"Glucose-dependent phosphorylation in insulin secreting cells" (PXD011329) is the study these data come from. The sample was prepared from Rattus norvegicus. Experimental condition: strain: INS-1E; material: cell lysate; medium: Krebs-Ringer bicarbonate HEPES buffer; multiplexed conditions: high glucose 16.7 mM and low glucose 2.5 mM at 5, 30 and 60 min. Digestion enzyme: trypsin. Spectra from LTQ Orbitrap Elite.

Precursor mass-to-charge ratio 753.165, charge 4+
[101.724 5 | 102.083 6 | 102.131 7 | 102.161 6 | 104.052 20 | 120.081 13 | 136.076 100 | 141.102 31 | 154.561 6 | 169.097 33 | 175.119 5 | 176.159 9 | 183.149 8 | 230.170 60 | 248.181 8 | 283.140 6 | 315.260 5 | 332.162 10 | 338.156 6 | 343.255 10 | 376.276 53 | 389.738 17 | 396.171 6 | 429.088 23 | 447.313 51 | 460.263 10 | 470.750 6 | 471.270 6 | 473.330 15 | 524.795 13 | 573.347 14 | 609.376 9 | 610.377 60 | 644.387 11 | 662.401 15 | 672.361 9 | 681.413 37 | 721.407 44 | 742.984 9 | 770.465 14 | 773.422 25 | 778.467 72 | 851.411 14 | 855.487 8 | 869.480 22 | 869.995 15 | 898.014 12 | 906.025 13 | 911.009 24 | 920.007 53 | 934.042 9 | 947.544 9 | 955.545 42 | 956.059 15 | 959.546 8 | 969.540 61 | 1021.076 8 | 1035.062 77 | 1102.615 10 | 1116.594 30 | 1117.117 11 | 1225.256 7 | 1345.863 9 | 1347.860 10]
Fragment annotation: 376.28: y1, 447.31: y2, 610.38: y3, 681.41: y4, 778.47: y5, 389.74: y5(2+), 471.27: y6(2+), 460.26: b2, 573.35: b3, 644.39: b4, 773.42: b5, 662.40: b10(2+), 869.48: b14(2+), 920.01: b15(2+), 969.54: b16(2+), 1035.06: b17(2+), 1116.59: b18(2+), 911.01: b15-H2O(2+), 141.10: internal PA-CO, 169.10: internal PA, 332.16: internal TVM, 104.05: immonium M, 136.08: immonium Y, 230.17: cleaved tag
Assignment: [TMT6plex]-TELAEPIAIRPTSETVMYPAYAK[TMT6plex]
Confidence: 99%
Formula: C131[13C]8H223N29[15N]2O40S
Explained intensity: 67%
Bonds covered: 14 of 22
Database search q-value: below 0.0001